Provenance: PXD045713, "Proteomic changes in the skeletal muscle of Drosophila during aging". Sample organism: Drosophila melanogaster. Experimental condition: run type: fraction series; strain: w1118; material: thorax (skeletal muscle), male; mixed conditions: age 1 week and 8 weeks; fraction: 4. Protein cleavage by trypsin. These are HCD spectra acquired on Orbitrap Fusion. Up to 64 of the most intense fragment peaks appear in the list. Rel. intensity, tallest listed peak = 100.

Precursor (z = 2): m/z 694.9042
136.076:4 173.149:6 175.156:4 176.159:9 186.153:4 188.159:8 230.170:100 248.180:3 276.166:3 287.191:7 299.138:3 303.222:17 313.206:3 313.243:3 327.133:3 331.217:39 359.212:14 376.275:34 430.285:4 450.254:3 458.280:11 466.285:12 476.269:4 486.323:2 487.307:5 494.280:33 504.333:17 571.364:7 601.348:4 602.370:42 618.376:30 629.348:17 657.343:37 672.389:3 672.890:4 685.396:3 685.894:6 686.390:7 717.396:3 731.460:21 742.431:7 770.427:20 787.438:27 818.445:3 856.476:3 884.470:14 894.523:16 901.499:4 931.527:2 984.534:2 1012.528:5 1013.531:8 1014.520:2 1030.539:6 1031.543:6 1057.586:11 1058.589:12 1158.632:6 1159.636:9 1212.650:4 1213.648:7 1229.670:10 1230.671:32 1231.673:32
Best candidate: [TMT6plex]-TYYLNQK[TMT6plex] via the M+1 peak
ID confidence: 90%
Mods: a TMT 6/10/11-plex tag on the N-terminus and a TMT 6/10/11-plex tag on K7
Molecular formula: C59[13C]8H104N12[15N]2O17
Calculated monoisotopic mass: 1386.7913 Da
Matched intensity: 62%
Order not fixed by the main ion series: none
Annotation: [(136.076, "imm(Y)"), (230.170, "whole tag"), (299.138, "int. YY-CO"), (303.222, "a1"), (327.133, "int. YY"), (331.217, "b1"), (376.275, "y1"), (466.285, "a2"), (476.269, "b2-H2O"), (486.323, "y2-H2O"), (487.307, "y2-NH3"), (494.280, "b2"), (504.333, "y2"), (601.348, "y3-NH3"), (618.376, "y3"), (629.348, "a3"), (657.343, "b3"), (685.396, "precursor-H2O^2"), (685.894, "precursor-NH3^2"), (686.390, "precursor-NH3^2 13C"), (731.460, "y4"), (742.431, "a4"), (770.427, "b4"), (856.476, "a5"), (884.470, "b5"), (894.523, "y5"), (984.534, "a6"), (1012.528, "b6"), (1057.586, "y6"), (1058.589, "y6 13C")]
Probably mixed in: [TMT6plex]-EVLTDPEK[TMT6plex] [z=2] - b2 458.280, b3 571.364, y3 602.370, y4 717.396, b5 787.438, y5 818.445, y6 931.527, b7 1013.531